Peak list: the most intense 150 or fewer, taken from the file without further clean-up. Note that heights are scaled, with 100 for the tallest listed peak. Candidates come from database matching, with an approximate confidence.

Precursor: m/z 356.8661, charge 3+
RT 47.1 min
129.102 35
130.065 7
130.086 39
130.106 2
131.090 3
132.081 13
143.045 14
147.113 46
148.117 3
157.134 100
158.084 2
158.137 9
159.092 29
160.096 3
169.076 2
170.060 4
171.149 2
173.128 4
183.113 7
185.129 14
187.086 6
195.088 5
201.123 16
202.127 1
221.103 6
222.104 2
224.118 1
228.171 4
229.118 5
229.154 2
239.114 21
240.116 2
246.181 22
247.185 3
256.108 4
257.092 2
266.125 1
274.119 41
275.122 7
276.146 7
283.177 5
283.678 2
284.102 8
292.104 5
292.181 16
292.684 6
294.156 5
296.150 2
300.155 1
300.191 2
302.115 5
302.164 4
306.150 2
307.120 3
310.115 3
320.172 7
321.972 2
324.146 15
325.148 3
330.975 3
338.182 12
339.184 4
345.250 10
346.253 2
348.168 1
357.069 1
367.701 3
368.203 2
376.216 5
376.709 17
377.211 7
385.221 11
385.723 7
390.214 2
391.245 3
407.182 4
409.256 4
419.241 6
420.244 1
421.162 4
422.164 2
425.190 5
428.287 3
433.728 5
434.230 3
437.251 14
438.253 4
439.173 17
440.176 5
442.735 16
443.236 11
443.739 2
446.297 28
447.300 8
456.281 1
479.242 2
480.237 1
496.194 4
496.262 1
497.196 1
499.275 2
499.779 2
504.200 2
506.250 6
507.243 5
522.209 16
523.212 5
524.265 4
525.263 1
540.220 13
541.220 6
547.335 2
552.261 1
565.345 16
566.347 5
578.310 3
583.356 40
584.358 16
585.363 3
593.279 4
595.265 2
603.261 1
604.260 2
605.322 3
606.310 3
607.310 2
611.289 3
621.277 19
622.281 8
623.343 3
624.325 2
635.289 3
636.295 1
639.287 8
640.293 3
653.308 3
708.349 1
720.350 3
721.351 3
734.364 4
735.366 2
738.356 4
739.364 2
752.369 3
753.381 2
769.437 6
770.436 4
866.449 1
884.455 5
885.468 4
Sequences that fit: {"ALDWHTVVK": 0.99}
Mods: none
Intensity explained: 75%
Cleavages seen: 8 of 8
Species: Mycobacterium tuberculosis
Neutral mass: 1067.576 Da
Residues whose order the peaks leave open: none
Assigned peaks:
y1	147.113
y2	246.181
y3	345.250
y3++	173.128
y4	446.297
y5	583.356
y5++	292.181
y6	769.437
y6++	385.221
y7	884.455
y7++	442.735
y8++	499.275
b2	185.129
b3	300.155
y1-H2O	129.102
y1-NH3	130.086
y2-H2O	228.171
y2-NH3	229.154
y4-H2O	428.287
y5-H2O	565.345
y5-H2O++	283.177
y6-H2O++	376.216
y6-NH3++	376.709
y7-H2O	866.449
y7-H2O++	433.728
a2	157.134
internal TV-H2O	183.113
internal TV	201.123
internal HT-H2O	221.103
internal LD	229.118
internal HT	239.114
internal DW-CO	274.119
internal WH-CO	296.150
internal TVV	300.191
internal DW	302.115
internal HTV-H2O	320.172
internal WH	324.146
internal HTV	338.182
internal WHT-H2O	407.182
internal WHT	425.190
internal HTVV	437.251
internal DWH	439.173
internal WHTV	524.265
internal DWHT	540.220
internal LDWH	552.261
imm W	159.092
y1-H2O iso1	130.106
y1-NH3 iso1	131.090
y1 iso1	148.117
a2 iso1	158.137
imm W iso1	160.096
internal TV iso1	202.127
internal HT-H2O iso1	222.104
internal HT iso1	240.116
y2 iso1	247.185
internal DW-CO iso1	275.122
y5-H2O++ iso1	283.678
y5++ iso1	292.684
internal WH iso1	325.148
internal HTV iso1	339.184
y3 iso1	346.253
y6-NH3++ iso1	377.211
y6++ iso1	385.723
y7-H2O++ iso1	434.230
internal HTVV iso1	438.253
internal DWH iso1	440.176
y7++ iso1	443.236
y7++ iso2	443.739
y4 iso1	447.300
y8++ iso1	499.779
internal WHTV iso1	525.263
internal DWHT iso1	541.220
y5-H2O iso1	566.347
y5 iso1	584.358
y5 iso2	585.363
y6 iso1	770.436
y7 iso1	885.468

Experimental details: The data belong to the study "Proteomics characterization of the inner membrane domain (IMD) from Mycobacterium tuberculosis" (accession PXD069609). The biological source of the sample is Mycobacterium tuberculosis TBR27. Experimental condition: material: inner membrane domain fraction; medium: Middlebrook 7H9 with OADC. Cleavage enzyme: trypsin. Acquisition was done on Q Exactive.